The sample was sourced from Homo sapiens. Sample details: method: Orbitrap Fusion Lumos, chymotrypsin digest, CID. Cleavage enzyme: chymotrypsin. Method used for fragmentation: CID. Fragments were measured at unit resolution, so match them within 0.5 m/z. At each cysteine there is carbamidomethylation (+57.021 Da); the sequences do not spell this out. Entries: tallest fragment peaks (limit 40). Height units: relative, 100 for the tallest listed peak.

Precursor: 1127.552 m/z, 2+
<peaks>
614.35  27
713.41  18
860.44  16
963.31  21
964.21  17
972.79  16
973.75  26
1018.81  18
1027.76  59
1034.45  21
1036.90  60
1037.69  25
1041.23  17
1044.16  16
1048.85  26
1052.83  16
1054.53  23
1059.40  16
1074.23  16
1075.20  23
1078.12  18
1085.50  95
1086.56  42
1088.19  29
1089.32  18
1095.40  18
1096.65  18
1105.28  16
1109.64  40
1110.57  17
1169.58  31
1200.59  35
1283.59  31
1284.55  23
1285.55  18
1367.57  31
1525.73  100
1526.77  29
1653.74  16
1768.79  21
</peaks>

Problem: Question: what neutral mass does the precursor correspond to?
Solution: Evaluating 2 × (m/z − 1.00728) gives 2253.089 Da.

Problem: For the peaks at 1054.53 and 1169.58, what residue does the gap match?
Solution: It works out to 115.05, which fits aspartate (D) (residue mass 115.03).

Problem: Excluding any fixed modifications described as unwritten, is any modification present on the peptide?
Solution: None.

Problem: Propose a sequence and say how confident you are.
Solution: SISVVDQPDLDPQFVREFY
Confidence: near certain, 99%

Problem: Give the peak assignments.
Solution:
| m/z | ion |
|---|---|
| 614.35 | y4 |
| 713.41 | y5 |
| 860.44 | y6 |
| 1027.76 | y17^2+ |
| 1036.90 | b18^2+ |
| 1054.53 | b10 |
| 1075.20 | y18-18^2+ |
| 1085.50 | y8 |
| 1086.56 | y8 M+1 |
| 1169.58 | b11 |
| 1200.59 | y9 |
| 1525.73 | y12 |
| 1526.77 | y12 M+1 |
| 1653.74 | y13 |
| 1768.79 | y14 |

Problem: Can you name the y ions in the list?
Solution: y4, y5, y6, y8, y9, y12, y13, y14 and y17.

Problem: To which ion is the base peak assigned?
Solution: m/z 1525.73, ion y12, the last 12 residues (PDLDPQFVREFY), charge 1+.

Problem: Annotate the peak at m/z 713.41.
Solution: That peak, m/z 713.41, is y5: the last 5 residues (VREFY), charge 1+.